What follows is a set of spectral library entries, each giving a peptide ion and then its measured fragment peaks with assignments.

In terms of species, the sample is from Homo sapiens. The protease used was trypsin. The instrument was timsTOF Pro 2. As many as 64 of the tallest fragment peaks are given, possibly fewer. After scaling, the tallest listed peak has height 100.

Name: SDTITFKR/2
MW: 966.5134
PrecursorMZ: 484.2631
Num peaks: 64
203.079 4
286.115 8
304.113 6 b3
313.157 6
343.172 4
371.191 4
383.726 10
407.204 6
413.755 5
414.186 4
431.270 4
440.198 5
450.276 19 y3
453.220 7
474.301 8
497.186 5
516.267 7
518.283 5
520.319 4
530.306 7
534.296 13 y4-17
546.206 4
551.328 100 y4
563.251 9
568.252 15
578.302 4
580.297 22
597.282 6
607.291 4
629.330 10
647.388 6 y5-17
658.346 4
664.407 60 y5
674.366 20
677.352 7
682.273 14
683.276 36
684.288 13
693.357 13
700.353 4
708.351 6
730.407 9
747.461 4 y6-18
749.341 11
765.460 53 y6
766.363 15
782.347 35
788.384 4
799.381 5
803.397 6
804.388 12
829.379 4
856.398 24
865.364 4
867.421 7
870.395 5
880.480 24 y7
902.459 28
950.314 9
950.508 19
967.514 38 precursor
1089.620 9
1133.494 7
1283.680 7
Probability correct: 0.99